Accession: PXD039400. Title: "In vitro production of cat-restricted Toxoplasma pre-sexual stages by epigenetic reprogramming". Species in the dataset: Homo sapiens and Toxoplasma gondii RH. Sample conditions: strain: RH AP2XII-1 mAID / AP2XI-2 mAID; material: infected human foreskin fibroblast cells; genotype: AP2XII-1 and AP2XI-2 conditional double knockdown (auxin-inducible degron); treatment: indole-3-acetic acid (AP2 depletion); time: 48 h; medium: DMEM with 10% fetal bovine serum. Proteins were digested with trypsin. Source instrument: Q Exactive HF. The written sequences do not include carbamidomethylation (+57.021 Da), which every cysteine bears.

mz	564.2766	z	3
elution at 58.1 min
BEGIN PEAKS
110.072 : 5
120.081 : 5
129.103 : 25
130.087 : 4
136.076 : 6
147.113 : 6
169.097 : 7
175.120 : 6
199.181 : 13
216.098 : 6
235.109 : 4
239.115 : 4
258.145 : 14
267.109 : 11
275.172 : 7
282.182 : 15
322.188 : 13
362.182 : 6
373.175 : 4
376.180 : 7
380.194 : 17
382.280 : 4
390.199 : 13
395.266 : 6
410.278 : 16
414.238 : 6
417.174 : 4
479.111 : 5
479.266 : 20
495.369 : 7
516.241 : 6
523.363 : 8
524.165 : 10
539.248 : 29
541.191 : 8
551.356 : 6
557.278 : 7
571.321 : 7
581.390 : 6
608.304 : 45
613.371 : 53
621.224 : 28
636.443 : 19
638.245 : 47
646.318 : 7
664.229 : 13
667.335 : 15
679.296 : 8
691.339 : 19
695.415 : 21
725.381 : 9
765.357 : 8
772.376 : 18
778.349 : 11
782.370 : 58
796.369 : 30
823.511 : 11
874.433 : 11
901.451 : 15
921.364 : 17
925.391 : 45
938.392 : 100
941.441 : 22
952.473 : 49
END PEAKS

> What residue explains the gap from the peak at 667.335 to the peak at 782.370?
The peaks are 115.035 apart, matching aspartate (D) with residue mass 115.027.

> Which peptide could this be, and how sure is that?
HEIVEMGIDKYNDK [secure]

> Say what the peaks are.
mz,ion
147.11,y1
376.18,y3
539.25,y4
667.34,y5
782.37,y6
952.47,y8
267.11,b2
380.19,b3
479.27,b4
608.30,b5
796.37,b7
129.10,y1-18
130.09,y1-17
362.18,b3-18
778.35,b7-18
239.12,a2
414.24,internal GIDK
110.07,imm(H)
136.08,imm(Y)

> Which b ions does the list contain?
b2, b3, b4, b5 and b7.